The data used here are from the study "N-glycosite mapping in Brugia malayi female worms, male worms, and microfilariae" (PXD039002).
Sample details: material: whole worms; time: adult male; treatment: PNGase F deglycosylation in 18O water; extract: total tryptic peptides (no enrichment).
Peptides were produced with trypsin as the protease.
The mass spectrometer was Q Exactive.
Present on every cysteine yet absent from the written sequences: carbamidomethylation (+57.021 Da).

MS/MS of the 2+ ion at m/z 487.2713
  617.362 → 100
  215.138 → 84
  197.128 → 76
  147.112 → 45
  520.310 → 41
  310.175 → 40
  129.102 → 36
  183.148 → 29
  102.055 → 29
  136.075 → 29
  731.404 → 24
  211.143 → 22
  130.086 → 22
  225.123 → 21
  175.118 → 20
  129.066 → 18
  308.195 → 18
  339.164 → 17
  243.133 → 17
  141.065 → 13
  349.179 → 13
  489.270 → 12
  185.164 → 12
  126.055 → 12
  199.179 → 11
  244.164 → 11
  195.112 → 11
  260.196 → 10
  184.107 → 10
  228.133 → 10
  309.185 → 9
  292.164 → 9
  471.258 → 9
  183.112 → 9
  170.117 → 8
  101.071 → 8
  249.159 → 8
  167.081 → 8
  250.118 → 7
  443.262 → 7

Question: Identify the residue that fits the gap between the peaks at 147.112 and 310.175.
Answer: They sit 163.063 apart, and that matches tyrosine (Y) (residue mass 163.063).

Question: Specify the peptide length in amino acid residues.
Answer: It has 8 residues.

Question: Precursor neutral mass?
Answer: It comes to 972.528 Da, via (m/z − 1.00728) × 2.

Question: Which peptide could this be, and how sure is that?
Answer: {"ELNPPIYK": "confident"}

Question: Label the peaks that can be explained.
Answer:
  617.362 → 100 y5
  215.138 → 84 a2
  197.128 → 76 n/a
  147.112 → 45 y1
  520.310 → 41 y4
  310.175 → 40 y2
  129.102 → 36 y1-H2O
  183.148 → 29 int. PI-CO
  102.055 → 29 a1
  136.075 → 29 immonium Y
  731.404 → 24 y6
  211.143 → 22 int. PI
  130.086 → 22 y1-NH3
  225.123 → 21 b2-H2O
  175.118 → 20 n/a
  129.066 → 18 n/a
  308.195 → 18 int. PPI
  339.164 → 17 b3-H2O
  243.133 → 17 b2
  141.065 → 13 n/a
  349.179 → 13 n/a
  489.270 → 12 n/a
  185.164 → 12 n/a
  126.055 → 12 n/a
  199.179 → 11 n/a
  244.164 → 11 n/a
  195.112 → 11 int. PP
  260.196 → 10 n/a
  184.107 → 10 n/a
  228.133 → 10 int. LN
  309.185 → 9 y5++
  292.164 → 9 y2-H2O
  471.258 → 9 int. PPIY
  183.112 → 9 n/a
  170.117 → 8 n/a
  101.071 → 8 n/a
  249.159 → 8 n/a
  167.081 → 8 n/a
  250.118 → 7 n/a
  443.262 → 7 n/a

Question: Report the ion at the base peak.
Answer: The peak at m/z 617.362 is y5: the last 5 residues (PPIYK), charge 1+.

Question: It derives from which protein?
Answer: 60S ribosomal protein L18a (bma-rpl-20, A0A0H5SC59), residues 25 to 32.

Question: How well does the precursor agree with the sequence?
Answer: Theoretical m/z = 487.2713, thus error = 0.0 ppm.